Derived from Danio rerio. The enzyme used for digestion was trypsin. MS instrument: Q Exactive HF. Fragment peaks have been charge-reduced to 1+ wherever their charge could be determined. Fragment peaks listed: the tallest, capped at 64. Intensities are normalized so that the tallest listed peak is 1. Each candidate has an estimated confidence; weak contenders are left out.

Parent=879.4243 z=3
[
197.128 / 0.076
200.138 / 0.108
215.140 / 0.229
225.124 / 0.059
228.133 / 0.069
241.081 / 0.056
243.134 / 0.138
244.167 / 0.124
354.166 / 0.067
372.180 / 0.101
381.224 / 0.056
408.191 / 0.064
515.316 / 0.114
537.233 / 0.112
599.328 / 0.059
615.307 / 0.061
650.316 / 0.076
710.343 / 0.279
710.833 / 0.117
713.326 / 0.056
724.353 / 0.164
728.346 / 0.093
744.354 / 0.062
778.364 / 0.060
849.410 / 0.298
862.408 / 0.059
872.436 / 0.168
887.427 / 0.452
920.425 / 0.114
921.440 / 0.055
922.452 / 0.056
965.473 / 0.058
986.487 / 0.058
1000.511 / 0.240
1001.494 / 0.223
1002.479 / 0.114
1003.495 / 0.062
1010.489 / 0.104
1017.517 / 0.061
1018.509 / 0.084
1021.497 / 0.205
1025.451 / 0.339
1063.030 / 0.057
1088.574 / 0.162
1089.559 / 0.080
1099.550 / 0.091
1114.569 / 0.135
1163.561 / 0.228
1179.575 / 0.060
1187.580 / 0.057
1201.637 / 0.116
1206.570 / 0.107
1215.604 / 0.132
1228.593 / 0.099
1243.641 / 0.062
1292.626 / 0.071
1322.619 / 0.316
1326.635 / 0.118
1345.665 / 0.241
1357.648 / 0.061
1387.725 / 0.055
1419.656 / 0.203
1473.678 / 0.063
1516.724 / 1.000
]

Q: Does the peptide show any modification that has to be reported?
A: No, there is none to report.

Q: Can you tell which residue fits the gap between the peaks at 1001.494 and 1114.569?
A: Observed difference: 113.075. Matching residue: leucine or isoleucine (L/I). Residue mass: 113.084.

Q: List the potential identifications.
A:
* KLEIDSGEELTEEYLYDEVHPK | 99%

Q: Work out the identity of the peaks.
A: y7 887.427; y8 1000.511; y9 1163.561; b9 1001.494; b8 872.436; y6 724.353; b10 1114.569; b11 1215.604; y2 244.167; b12-H2O 1326.635; b13-H2O^2 728.346; y10 1292.626; y6-NH3^2 354.166; b13 1473.678; y3 381.224

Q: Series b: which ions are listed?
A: b8, b9, b10, b11 and b13.

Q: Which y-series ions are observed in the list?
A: y2, y3, y6, y7, y8, y9 and y10.